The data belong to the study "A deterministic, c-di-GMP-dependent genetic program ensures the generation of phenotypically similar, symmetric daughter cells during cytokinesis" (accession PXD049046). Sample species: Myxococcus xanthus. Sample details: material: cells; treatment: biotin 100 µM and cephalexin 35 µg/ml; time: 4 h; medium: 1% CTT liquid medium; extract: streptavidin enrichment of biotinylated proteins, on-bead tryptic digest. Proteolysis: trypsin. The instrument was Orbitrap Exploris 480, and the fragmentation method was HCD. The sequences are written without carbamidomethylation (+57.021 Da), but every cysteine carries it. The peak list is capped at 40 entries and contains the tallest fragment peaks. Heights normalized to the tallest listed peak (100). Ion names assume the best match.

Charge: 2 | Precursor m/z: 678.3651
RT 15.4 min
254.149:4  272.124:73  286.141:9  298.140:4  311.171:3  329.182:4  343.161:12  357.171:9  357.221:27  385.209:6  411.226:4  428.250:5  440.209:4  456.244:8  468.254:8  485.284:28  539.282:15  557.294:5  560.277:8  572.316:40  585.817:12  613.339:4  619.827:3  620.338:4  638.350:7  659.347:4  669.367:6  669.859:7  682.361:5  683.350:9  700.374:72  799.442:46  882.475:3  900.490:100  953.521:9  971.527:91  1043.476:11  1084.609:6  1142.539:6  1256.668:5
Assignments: 272.124 = b3 | 286.141 = internal GDI | 311.171 = internal PGGV | 329.182 = internal TVQ | 385.209 = b4 | 428.250 = a5 | 456.244 = b5 | 468.254 = y5-NH3 | 485.284 = y5 | 539.282 = b6-H2O | 557.294 = b6 | 572.316 = y6 | 619.827 = y13-H2O++ | 638.350 = b7-H2O | 669.367 = p-H2O++ | 669.859 = p-NH3++ | 682.361 = y7-H2O | 683.350 = y7-NH3 | 700.374 = y7 | 799.442 = y8 | 882.475 = y9-H2O | 900.490 = y9 | 953.521 = y10-H2O | 971.527 = y10 | 1084.609 = y11 | 1256.668 = y13
ID: VGDIATVQSPGGVR
Est. probability: 99%
Lower-ranked matches: none in contention
Modifications: none | Formula: C57H98N18O20 | Calculated monoisotopic mass: 1354.7205 Da | Error: -3.6 ppm | Explained intensity: 84% | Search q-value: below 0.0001 | Taxon: Myxococcus xanthus | Precursor neutral mass: 1354.716 Da | Order not fixed by the main ion series: G2-D3, P10-R14